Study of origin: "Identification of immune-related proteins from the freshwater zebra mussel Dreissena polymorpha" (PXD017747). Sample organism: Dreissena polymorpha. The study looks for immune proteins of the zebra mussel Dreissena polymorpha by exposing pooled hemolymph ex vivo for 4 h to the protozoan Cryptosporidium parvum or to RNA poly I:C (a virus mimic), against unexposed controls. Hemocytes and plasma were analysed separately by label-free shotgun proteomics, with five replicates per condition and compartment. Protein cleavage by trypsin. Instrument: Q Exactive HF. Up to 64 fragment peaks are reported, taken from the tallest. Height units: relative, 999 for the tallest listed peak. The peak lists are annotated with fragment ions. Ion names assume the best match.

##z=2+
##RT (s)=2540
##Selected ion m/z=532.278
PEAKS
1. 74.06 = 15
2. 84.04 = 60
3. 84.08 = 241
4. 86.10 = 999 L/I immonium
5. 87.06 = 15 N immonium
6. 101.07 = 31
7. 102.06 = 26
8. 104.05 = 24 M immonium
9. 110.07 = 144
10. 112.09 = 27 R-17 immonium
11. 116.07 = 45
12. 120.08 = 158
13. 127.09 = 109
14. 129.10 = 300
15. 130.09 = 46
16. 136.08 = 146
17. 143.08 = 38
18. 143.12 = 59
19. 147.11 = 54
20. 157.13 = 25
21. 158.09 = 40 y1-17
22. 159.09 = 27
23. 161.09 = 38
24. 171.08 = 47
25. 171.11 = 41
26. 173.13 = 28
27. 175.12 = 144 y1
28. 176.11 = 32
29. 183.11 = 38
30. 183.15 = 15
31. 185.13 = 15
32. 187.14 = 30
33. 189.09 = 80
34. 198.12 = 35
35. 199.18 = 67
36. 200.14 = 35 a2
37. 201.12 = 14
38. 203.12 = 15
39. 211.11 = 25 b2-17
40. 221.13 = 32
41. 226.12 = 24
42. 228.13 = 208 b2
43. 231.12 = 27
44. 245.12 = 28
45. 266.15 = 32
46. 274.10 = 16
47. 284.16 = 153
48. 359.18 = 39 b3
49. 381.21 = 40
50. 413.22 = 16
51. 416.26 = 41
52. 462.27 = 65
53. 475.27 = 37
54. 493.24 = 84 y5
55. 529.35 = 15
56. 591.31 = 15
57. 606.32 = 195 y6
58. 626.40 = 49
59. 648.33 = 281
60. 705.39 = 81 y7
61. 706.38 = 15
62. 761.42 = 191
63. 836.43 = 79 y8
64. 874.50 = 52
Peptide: INMVLSSSGR (prob. 90%)
Modified residues: none; Formula: C43H78N14O15S; Calculated mass: 1062.5492 Da; Share of listed intensity explained: 39%; Backbone bonds with an ion: 5 of 9; Protein: Ragulator complex protein LAMTOR1 (DPMN_114457, A0A9D4KK56); Location: 99-108; Organism: Dreissena polymorpha; Measured neutral mass: 1062.541 Da; Residues whose order the peaks leave open: I1-N2, S6-G9